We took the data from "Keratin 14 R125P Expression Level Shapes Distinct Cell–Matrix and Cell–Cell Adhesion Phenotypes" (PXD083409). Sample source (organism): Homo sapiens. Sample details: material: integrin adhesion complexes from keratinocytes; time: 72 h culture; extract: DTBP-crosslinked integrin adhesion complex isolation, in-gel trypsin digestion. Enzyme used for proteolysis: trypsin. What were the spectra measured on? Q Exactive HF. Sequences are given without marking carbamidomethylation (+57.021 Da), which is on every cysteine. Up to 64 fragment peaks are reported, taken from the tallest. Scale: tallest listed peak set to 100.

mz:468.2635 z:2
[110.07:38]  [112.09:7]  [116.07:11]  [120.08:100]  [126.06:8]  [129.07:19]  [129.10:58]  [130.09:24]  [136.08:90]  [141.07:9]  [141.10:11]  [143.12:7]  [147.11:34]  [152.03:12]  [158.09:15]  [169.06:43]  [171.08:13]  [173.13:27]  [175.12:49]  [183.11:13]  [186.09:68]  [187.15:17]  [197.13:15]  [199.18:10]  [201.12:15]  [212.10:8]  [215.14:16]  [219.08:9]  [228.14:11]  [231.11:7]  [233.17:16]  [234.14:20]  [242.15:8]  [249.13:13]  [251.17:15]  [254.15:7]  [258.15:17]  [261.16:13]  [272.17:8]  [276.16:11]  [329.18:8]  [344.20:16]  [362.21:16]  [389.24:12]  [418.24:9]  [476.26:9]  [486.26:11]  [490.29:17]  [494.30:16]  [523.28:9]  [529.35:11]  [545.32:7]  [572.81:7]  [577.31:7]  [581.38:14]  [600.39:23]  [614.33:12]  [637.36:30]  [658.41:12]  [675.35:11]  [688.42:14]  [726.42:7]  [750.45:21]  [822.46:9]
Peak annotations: 147.11 = y1, 276.16 = y2, 389.24 = y3, 490.29 = y4, 637.36 = y5, 750.45 = y6, 186.09 = b2, 129.10 = y1-H2O, 130.09 = y1-NH3, 258.15 = y2-H2O, 169.06 = b2-NH3, 158.09 = a2, 362.21 = internal-IFT, 120.08 = Imm-F
Top hit: GQIFTLEK, 99%
Modifications: none | Molecular formula: C43H70N10O13 | Calculated monoisotopic mass: 934.5124 Da | Error: +0.1 ppm | Explained intensity: 39% | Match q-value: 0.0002 | From protein: Protocadherin Fat 1 (FAT1, Q14517) | Protein positions: 2546-2553